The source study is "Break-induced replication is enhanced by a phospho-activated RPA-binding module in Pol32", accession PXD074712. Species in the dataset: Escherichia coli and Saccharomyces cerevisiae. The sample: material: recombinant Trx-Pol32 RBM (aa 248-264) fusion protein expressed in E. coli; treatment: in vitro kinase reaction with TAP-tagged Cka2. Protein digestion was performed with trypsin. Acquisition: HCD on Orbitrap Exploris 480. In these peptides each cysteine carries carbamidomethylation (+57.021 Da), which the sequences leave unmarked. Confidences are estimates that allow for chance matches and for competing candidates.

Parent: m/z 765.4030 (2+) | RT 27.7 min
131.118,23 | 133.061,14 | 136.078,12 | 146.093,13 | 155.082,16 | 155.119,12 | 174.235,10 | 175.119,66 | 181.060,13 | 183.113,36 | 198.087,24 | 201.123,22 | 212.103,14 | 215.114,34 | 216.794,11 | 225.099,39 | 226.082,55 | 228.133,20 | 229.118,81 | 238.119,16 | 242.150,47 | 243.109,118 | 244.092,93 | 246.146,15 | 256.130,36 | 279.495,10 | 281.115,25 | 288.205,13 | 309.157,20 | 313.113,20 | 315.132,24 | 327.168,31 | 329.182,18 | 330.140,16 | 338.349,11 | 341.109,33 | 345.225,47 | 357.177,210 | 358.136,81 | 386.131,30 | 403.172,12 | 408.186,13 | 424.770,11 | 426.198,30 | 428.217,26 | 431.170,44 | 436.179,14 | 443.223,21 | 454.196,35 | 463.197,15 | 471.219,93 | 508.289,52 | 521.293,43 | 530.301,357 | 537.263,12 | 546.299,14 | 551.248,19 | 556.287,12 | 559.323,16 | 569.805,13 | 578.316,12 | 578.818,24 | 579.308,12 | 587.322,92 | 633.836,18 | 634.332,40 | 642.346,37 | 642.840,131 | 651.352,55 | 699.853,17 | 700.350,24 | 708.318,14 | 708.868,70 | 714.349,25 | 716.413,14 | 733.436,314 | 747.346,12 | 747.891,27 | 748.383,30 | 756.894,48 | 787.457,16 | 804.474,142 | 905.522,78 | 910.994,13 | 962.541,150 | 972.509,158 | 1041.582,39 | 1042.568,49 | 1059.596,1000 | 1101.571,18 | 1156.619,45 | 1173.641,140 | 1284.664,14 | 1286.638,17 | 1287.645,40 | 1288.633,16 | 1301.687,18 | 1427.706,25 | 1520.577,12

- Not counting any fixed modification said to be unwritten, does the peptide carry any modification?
  No, nothing to report.

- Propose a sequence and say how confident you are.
  IDQNPGTAPKYGIR
Assignment confidence: very likely

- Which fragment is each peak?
  136.078 -> immonium Y, 155.082 -> PG internal, 175.119 -> y1, 201.123 -> a2, 212.103 -> NP internal, 215.114 -> QN-28 internal, 229.118 -> b2, 238.119 -> PGT-18 internal, 243.109 -> QN internal, 244.092 -> DQ internal, 256.130 -> PGT internal, 288.205 -> y2, 327.168 -> PGTA internal, 329.182 -> a3, 345.225 -> y3, 357.177 -> b3, 358.136 -> DQN internal, 443.223 -> a4, 454.196 -> b4-17, 471.219 -> b4, 508.289 -> y4, 521.293 -> y10-18^2+, 530.301 -> y10^2+, 551.248 -> b5-17, 559.323 -> PKYGI internal, 578.316 -> y11-18^2+, 587.322 -> y11^2+, 642.346 -> y12-18^2+, 642.840 -> y12-17^2+, 651.352 -> y12^2+, 700.350 -> y13-17^2+, 708.868 -> y13^2+, 716.413 -> y6-17, 733.436 -> y6, 756.894 -> p-17^2+, 804.474 -> y7, 905.522 -> y8, 962.541 -> y9, 1041.582 -> y10-18, 1042.568 -> y10-17, 1059.596 -> y10, 1156.619 -> y11-17, 1173.641 -> y11, 1284.664 -> y12-17, 1301.687 -> y12

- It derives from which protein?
  Thioredoxin 1 (trxA, P0AA27, Escherichia coli), residues 61 to 74.

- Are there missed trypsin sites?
  Yes, 1; the enzyme did not cut after K10.

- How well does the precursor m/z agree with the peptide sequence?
  Error in ppm: -5.5 (calculated m/z 765.4072).

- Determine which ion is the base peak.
  m/z 1059.596, ion y10, the last 10 residues (PGTAPKYGIR), charge 1+.